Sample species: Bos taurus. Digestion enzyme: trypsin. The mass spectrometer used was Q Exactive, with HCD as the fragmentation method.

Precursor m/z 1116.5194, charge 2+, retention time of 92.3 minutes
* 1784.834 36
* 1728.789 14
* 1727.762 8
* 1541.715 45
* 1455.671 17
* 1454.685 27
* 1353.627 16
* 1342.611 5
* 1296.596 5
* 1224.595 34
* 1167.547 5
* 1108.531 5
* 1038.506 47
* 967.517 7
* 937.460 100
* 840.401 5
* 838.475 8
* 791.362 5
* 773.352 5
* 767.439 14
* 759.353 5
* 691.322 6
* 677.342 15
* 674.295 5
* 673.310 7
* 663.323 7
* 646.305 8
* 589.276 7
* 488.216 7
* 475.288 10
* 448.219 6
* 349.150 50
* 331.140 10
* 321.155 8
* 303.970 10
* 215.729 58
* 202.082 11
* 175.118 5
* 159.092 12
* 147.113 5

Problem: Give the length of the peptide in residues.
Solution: Residues: 19.

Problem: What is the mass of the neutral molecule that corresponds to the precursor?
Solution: (m/z − 1.00728) × 2 = 2231.024 Da.

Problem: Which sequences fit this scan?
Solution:
* NSFVGWSTEWTPYSDQSIK	very high, 99%

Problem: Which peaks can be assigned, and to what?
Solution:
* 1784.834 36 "y15"
* 1728.789 14 "unassigned"
* 1727.762 8 "y14"
* 1541.715 45 "y13"
* 1455.671 17 "unassigned"
* 1454.685 27 "y12"
* 1353.627 16 "y11"
* 1342.611 5 "unassigned"
* 1296.596 5 "unassigned"
* 1224.595 34 "y10"
* 1167.547 5 "unassigned"
* 1108.531 5 "unassigned"
* 1038.506 47 "y9"
* 967.517 7 "unassigned"
* 937.460 100 "y8"
* 840.401 5 "y7"
* 838.475 8 "unassigned"
* 791.362 5 "unassigned"
* 773.352 5 "unassigned"
* 767.439 14 "unassigned"
* 759.353 5 "unassigned"
* 691.322 6 "b6"
* 677.342 15 "y6"
* 674.295 5 "b6-NH3"
* 673.310 7 "b6-H2O"
* 663.323 7 "a6"
* 646.305 8 "unassigned"
* 589.276 7 "unassigned"
* 488.216 7 "b5-NH3"
* 475.288 10 "y4"
* 448.219 6 "b4"
* 349.150 50 "b3"
* 331.140 10 "b3-H2O"
* 321.155 8 "a3"
* 303.970 10 "unassigned"
* 215.729 58 "unassigned"
* 202.082 11 "b2"
* 175.118 5 "unassigned"
* 159.092 12 "W immonium"
* 147.113 5 "y1"